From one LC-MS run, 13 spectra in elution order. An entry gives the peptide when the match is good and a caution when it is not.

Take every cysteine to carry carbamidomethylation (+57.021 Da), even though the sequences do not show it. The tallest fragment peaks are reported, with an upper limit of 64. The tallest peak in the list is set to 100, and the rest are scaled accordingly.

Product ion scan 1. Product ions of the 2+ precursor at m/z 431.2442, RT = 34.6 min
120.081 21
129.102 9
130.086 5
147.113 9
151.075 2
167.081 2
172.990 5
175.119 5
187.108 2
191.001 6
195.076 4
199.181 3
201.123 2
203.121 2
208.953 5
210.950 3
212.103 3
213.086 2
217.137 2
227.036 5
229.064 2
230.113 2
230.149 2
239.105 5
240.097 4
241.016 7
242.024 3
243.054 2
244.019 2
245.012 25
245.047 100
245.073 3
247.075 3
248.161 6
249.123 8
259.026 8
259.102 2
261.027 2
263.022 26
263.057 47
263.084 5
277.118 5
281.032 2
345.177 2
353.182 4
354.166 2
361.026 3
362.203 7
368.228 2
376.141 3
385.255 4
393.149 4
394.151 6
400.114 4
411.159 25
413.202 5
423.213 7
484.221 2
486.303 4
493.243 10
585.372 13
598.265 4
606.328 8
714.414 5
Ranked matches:
1) FEVTPIR (leaning)
2) FESILPR (doubtful)
The fragments do not clearly separate these candidates.
Identified fragments for the leading candidate: 120.081 [F immonium], 585.372 [y5], 249.123 [a2], 277.118 [b2], 175.119 [y1], 714.414 [y6], 486.303 [y4], 385.255 [y3], 368.228 [y3-NH3]

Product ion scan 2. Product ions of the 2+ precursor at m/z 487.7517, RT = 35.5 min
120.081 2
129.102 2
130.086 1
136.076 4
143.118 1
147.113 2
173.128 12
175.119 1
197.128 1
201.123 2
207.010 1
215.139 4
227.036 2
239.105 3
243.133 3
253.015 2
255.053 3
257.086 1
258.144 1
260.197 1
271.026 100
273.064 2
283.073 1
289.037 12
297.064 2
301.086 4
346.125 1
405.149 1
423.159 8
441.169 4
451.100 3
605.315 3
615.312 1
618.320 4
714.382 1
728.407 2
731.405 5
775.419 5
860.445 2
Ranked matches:
1) YPVGYFTK (leaning)
Identified fragments: 136.076 [Y immonium], 129.102 [y1-H2O], 120.081 [F immonium], 147.113 [y1], 714.382 [y6], 615.312 [y5], 130.086 [y1-NH3]

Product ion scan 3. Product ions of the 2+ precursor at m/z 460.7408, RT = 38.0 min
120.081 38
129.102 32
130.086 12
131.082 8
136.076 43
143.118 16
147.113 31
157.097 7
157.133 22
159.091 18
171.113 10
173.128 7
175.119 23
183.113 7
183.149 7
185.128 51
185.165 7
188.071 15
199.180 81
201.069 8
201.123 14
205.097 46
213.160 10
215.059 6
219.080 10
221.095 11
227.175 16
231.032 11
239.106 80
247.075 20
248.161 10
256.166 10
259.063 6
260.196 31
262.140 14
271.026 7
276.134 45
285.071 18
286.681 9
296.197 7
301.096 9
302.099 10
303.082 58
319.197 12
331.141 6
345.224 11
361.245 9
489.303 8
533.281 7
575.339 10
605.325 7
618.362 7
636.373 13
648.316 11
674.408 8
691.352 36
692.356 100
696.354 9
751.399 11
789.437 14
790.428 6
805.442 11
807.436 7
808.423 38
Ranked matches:
1) MDVISIDK (fairly confident)
Identified fragments: 129.102 [y1-H2O], 147.113 [y1], 247.075 [b2], 262.140 [y2], 789.437 [y7], 130.086 [y1-NH3], 219.080 [a2], 575.339 [y5], 674.408 [y6]

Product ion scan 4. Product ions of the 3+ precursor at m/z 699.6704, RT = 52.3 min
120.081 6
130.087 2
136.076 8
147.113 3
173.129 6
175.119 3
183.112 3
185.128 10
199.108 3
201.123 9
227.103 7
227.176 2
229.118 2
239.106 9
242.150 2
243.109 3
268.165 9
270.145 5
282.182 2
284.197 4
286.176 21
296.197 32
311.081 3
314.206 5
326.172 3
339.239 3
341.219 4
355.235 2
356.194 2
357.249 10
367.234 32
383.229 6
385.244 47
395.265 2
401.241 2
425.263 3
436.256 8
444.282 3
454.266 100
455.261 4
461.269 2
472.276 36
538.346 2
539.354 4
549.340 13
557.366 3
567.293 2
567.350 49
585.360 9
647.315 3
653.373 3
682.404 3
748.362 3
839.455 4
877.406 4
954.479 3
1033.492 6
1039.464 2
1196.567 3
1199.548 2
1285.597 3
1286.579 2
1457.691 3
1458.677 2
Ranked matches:
1) LSNPEVFNYGVETHEAYK (fairly confident)
Identified fragments: 201.123 [b2], 136.076 [Y immonium], 173.129 [a2], 120.081 [F immonium], 1033.492 [y9], 877.406 [y7], 1196.567 [y10], 147.113 [y1], 647.315 [y5], 748.362 [y6], 183.112 [b2-H2O], 130.087 [y1-NH3]

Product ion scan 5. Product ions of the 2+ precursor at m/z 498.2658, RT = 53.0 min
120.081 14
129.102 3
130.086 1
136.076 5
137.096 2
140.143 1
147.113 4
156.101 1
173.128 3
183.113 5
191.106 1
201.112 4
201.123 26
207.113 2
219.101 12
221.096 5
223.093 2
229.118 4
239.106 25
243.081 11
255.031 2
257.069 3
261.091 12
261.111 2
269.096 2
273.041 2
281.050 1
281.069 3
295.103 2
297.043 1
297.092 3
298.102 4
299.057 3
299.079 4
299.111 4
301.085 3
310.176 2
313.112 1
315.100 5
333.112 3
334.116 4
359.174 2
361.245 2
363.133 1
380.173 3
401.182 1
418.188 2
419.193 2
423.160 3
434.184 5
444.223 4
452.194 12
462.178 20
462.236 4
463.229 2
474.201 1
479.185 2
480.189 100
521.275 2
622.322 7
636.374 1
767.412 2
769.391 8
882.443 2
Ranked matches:
1) LDMLNVYK (leaning)
Identified fragments: 201.123 [a2], 136.076 [Y immonium], 229.118 [b2], 147.113 [y1], 129.102 [y1-H2O], 310.176 [y2], 767.412 [y6], 882.443 [y7], 636.374 [y5], 130.086 [y1-NH3]

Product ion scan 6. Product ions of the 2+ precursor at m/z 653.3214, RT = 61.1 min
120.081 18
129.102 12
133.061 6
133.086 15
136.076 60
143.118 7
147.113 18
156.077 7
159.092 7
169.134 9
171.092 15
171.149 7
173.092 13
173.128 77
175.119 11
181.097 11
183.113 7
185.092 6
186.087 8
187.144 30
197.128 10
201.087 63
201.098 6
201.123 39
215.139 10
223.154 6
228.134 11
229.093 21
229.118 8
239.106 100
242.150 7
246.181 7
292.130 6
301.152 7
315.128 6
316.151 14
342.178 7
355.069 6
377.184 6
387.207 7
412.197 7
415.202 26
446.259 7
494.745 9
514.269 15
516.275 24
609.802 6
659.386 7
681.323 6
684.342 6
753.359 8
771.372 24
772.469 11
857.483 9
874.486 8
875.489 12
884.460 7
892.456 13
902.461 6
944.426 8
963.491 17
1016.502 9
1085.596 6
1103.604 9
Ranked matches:
1) VPSMVSTSLNAEA (leaning)
Identified fragments: 201.087 [y2-H2O], 415.202 [b4], 771.372 [b8-H2O], 514.269 [b5], 197.128 [b2], 169.134 [a2], 1016.502 [b10], 387.207 [a4], 884.460 [b9-H2O], 902.461 [b9], 684.342 [b7-H2O]

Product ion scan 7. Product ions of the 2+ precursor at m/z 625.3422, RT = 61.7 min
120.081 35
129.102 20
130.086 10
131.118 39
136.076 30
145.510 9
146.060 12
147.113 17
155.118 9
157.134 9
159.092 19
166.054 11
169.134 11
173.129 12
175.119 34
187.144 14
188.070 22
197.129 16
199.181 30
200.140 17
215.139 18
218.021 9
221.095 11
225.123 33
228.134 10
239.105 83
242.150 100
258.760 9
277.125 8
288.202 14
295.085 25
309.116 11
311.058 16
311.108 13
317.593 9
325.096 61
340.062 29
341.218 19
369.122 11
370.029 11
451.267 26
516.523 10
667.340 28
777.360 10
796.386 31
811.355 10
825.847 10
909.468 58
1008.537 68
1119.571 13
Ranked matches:
1) LQVLETDLYR (confident)
Identified fragments: 242.150 [b2], 1008.537 [y8], 909.468 [y7], 175.119 [y1], 225.123 [b2-NH3], 796.386 [y6], 136.076 [Y immonium], 667.340 [y5], 451.267 [y3], 341.218 [b3], 1119.571 [y9-NH3]

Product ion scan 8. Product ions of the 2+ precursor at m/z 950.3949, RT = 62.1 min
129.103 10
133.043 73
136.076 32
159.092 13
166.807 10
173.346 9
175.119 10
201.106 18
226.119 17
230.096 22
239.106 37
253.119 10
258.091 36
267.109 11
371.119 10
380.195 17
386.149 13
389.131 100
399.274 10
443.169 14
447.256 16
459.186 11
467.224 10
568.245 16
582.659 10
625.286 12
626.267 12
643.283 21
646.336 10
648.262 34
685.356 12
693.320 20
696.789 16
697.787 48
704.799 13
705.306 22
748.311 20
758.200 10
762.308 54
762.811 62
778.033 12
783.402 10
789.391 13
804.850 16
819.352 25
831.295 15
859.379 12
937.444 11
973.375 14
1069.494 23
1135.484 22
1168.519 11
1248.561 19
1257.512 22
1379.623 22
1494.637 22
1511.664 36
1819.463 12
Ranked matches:
1) MPCPQGCPESLHELMN (leaning)
Identified fragments: 389.131 [b3], 133.043 [C(cam) immonium], 762.811 [b13++ isotope], 762.308 [b13++], 697.787 [b12++], 1511.664 [y13], 1069.494 [y9], 1494.637 [y13-NH3], 1257.512 [b11], 643.283 [y5], 693.320 [int PESLHE], 201.106 [a2], 380.195 [int LHE], 831.295 [b7], 443.169 [int CPQG], 386.149 [int CPQ], 626.267 [y5-NH3], 371.119 [b3-H2O], 467.224 [int ESLH]

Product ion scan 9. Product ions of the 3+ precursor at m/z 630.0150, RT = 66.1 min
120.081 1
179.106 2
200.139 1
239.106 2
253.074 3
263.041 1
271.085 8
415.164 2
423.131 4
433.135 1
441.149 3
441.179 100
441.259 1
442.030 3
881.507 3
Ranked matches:
1) NIQANGPQIAPPNAILEK (tentative)
Identified fragments: 881.507 [y8], 441.259 [y8++], 200.139 [a2]

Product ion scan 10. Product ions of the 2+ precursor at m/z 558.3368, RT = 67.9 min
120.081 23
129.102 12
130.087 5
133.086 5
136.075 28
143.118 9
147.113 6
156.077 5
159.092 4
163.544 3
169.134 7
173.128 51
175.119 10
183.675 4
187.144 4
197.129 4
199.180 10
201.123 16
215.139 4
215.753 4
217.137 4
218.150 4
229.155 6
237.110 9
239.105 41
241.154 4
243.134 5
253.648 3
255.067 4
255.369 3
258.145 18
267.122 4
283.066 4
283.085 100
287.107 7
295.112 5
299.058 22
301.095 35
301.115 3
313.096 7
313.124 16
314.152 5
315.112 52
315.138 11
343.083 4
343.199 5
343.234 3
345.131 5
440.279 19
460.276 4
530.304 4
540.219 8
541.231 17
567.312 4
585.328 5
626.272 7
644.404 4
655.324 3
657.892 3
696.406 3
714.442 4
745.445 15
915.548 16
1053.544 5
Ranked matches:
1) SLGITAIELAK (fairly confident)
Identified fragments: 173.128 [a2], 258.145 [b3], 201.123 [b2], 915.548 [y9], 745.445 [y7], 129.102 [y1-H2O], 147.113 [y1], 130.087 [y1-NH3], 218.150 [y2], 644.404 [y6], 460.276 [y4]

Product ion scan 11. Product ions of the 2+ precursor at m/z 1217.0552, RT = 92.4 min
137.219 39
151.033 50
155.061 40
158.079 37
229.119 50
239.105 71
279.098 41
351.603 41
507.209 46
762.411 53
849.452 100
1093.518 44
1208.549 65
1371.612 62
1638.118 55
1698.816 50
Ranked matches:
1) VEYDIDEVVYDEDSPYQNIK (fairly confident)
Identified fragments: 849.452 [y7], 1208.549 [y10], 1371.612 [y11], 762.411 [y6], 229.119 [b2], 507.209 [b4], 1093.518 [y9], 279.098 [int YD]

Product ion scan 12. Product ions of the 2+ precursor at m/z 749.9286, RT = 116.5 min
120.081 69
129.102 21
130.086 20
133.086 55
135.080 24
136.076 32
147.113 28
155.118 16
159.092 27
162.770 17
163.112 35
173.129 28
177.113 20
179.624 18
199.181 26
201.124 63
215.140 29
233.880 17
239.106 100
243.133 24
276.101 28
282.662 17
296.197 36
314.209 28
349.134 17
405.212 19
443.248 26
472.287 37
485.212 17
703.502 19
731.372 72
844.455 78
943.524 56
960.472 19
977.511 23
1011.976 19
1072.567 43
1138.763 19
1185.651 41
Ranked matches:
1) ISLLEVLSGDSLPR (confident)
Identified fragments: 844.455 [y8], 731.372 [y7], 201.124 [b2], 943.524 [y9], 1072.567 [y10], 1185.651 [y11], 472.287 [y4], 296.197 [b3-H2O], 173.129 [a2], 314.209 [b3], 443.248 [int SLLE]

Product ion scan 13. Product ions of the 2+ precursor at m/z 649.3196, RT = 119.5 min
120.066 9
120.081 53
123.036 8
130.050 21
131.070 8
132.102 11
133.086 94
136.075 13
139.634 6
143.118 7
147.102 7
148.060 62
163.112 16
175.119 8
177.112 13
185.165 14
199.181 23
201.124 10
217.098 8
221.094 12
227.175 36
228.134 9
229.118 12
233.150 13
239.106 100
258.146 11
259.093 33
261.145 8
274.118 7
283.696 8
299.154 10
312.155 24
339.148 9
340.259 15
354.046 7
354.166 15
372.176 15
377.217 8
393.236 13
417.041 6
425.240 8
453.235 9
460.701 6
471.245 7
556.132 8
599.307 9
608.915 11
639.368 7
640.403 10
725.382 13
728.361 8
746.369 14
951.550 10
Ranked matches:
1) EEIVQFFSGLE (confident)
Identified fragments: 148.060 [y1], 120.081 [F immonium], 259.093 [b2], 130.050 [y1-H2O], 372.176 [b3], 354.166 [b3-H2O], 746.369 [b6], 258.146 [int SGL], 599.307 [b5], 453.235 [b4-H2O], 261.145 [y2], 728.361 [b6-H2O], 471.245 [b4]

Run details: The sample was obtained from Homo sapiens. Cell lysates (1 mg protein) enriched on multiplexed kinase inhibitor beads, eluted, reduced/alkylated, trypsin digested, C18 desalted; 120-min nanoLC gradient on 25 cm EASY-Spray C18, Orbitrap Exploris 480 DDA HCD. Sample conditions: strain: SMS-CTR; material: rhabdomyosarcoma cell line; genotype: HRAS Q61K mutant; extract: multiplexed kinase inhibitor bead enrichment. The enzyme used for digestion was trypsin. MS2 fragmentation method: HCD.